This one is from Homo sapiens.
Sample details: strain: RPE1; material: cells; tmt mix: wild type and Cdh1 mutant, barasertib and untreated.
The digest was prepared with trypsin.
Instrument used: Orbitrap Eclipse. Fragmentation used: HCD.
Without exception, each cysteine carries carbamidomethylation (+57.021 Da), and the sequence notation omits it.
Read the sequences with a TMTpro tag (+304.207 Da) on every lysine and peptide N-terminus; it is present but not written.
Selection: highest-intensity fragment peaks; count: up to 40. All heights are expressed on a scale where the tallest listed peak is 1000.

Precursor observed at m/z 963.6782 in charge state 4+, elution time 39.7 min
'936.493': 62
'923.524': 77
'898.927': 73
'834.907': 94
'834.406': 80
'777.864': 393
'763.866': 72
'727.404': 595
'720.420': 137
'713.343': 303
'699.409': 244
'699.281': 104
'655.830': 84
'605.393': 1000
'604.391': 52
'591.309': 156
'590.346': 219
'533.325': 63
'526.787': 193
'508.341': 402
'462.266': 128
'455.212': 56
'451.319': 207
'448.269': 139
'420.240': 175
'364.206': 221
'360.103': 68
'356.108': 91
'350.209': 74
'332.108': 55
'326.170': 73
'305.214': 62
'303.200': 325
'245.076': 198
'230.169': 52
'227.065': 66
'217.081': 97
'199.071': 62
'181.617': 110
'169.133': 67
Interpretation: DLGHPVEEEDELESGDQEDEDDESEDPGK
Confidence: 99%
Lower-ranked matches: none in contention
Modifications: only the fixed ones | Elemental formula: C145[13C]14H241N35[15N]4O71 | Theoretical neutral mass: 3850.6798 Da | Mass error: +1.0 ppm | Explained intensity: 90% | Bonds covered: 17 of 28 | Protein's organism: Homo sapiens | Observed mass: 3850.684 Da | Stretches of unproven order: P5-V6, S14-E23, S24-E25
Identified fragments:
- y3, 605.393
- b4, 727.404
- y2, 508.341
- b11(2+), 777.864
- y3(2+), 303.200
- b10(2+), 713.343
- a4, 699.409
- b4(2+), 364.206
- b3, 590.346
- y1, 451.319
- ED internal, 245.076
- b7(2+), 526.787
- b1, 420.240
- b8(2+), 591.309
- y4, 720.420
- b6(2+), 462.266
- PVEEED internal, 699.281
- ES internal, 217.081
- b12(2+) 13C, 834.907
- b9(2+), 655.830
- b12(2+), 834.406
- b6, 923.524
- PVE internal, 326.170
- b13(2+), 898.927
- DED internal, 360.103
- ED-H2O internal, 227.065
- b2, 533.325
- ES-H2O internal, 199.071
- y6, 936.493
- whole tag, 305.214
- PVEE internal, 455.212
- DES internal, 332.108